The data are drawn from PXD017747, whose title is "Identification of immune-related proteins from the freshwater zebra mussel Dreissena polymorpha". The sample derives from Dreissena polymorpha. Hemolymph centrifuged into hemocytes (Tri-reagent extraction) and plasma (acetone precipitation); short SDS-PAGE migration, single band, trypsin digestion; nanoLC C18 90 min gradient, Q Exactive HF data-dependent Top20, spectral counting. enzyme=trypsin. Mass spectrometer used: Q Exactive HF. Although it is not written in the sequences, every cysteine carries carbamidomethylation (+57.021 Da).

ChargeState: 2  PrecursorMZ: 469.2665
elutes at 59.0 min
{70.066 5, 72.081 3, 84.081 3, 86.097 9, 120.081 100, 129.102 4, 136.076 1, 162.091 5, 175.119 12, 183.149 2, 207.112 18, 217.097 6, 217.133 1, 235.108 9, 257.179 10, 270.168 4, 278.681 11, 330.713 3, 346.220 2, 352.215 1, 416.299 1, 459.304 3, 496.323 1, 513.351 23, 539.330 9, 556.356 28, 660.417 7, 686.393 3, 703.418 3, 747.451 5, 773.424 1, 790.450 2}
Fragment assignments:
120.081,imm(F)
556.356,y4
207.112,a2
175.119,y1
278.681,y4^2+
539.330,y4-17
86.097,imm(L/I)
235.108,b2
217.097,b2-18
70.066,imm(P)
270.168,y4-17^2+
703.418,y5
459.304,y3
686.393,y5-17
790.450,y6
346.220,y2
352.215,y5^2+
773.424,y6-17
Best candidate: FSFPIK[Carbamyl]R - very likely
Modifications: carbamylation on K6 | Molecular formula: C45H68N12O10 | Calculated mass: 936.5181 Da | Error: +0.3 ppm | Share of listed intensity explained: 76% | Bond coverage: 6 of 6 | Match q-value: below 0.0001